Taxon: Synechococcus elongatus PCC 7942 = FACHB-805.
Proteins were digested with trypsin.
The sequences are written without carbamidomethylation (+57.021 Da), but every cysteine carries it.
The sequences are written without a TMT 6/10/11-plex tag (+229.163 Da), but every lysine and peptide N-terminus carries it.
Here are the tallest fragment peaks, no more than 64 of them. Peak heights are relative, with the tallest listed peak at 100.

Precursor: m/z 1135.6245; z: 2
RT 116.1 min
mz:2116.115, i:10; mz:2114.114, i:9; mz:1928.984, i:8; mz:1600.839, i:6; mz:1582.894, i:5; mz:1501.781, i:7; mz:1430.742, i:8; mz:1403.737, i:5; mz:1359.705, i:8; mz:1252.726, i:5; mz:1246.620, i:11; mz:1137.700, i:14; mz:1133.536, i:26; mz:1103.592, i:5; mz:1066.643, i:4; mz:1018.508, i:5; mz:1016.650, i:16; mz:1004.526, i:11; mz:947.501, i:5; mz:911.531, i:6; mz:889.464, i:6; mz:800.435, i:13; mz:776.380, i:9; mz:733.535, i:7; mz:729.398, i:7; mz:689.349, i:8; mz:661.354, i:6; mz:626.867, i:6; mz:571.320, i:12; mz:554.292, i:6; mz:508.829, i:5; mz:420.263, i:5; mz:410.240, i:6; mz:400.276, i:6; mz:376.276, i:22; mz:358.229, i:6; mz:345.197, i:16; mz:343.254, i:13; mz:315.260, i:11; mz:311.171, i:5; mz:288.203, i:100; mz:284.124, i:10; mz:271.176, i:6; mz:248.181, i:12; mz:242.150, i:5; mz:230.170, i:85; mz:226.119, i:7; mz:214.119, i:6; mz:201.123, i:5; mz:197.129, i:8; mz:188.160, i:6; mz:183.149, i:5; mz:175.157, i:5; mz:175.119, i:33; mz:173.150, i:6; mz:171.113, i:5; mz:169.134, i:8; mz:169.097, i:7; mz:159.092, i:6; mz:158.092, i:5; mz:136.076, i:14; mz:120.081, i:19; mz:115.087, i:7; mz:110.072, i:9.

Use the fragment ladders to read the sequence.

Taking the precursor at m/z 1135.6245 with its charge of 2+, we get a neutral mass of 2269.234 Da.

y fragments, read from the C-terminus, starting with one water and one proton (19.018):
y1 175.119: +156.101 = R
y2 288.203: +113.084 = L/I
y ion 571.320: +283.117 = possibly P + W (order not shown)
y ion 911.531: +340.211 = a gap of unknown composition
y ion 1137.700: +226.169 = a gap consistent with L/I + L/I
y ion 1252.726: +115.026 = D
From the final y ion to the whole peptide (MH+): 1017.52 = a gap of unknown composition

Start at 1.007 (a proton) and follow the b series from the N-terminus:
b1 343.254: +342.247 = L/I with the terminal +229.16
b2 400.276: +57.022 = G
b4 689.349: +289.073 = possibly C(+57.02) + E (order not shown)
b5 776.380: +87.031 = S
b6 889.464: +113.084 = L/I
b7 1018.508: +129.044 = E
b8 1133.536: +115.028 = D
b9 1246.620: +113.084 = L/I
b10 1359.705: +113.085 = L/I
b11 1430.742: +71.037 = A
b12 1501.781: +71.039 = A
b13 1600.839: +99.058 = V

From b 1600.839, y 571.320 and the neutral mass: 99.09 = V

Combined: LG{289.073}SLEDLLAAVV{283.117}LR. These steps give only the mass of each gap. Any L could be I.

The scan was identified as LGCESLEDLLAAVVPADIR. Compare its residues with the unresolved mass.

Gap 289.073 -> C[+57.0215]E (289.073)
Gap 283.117 -> PAD (283.117)
Calculated mass 2269.219 Da; observed 2269.234 Da.

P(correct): 99%
Matched peaks: y1-NH3 = 158.09, int. PA = 169.10, int. VP-CO = 169.13, int. AV = 171.11, y1 = 175.12, int. VP = 197.13, int. SL = 201.12, whole tag = 230.17, int. AAV = 242.15, y2-NH3 = 271.18, int. PAD = 284.12, y2 = 288.20, a1 = 315.26, b1 = 343.25, b2 = 400.28, y5-NH3 = 554.29, y5 = 571.32, y12(2+) = 626.87, a4 = 661.35, b4 = 689.35, b5 = 776.38, b6 = 889.46, y9 = 911.53, b7 = 1018.51, b8 = 1133.54, y11 = 1137.70, b9 = 1246.62, y12 = 1252.73, b10 = 1359.71, b11 = 1430.74, b12 = 1501.78, b13 = 1600.84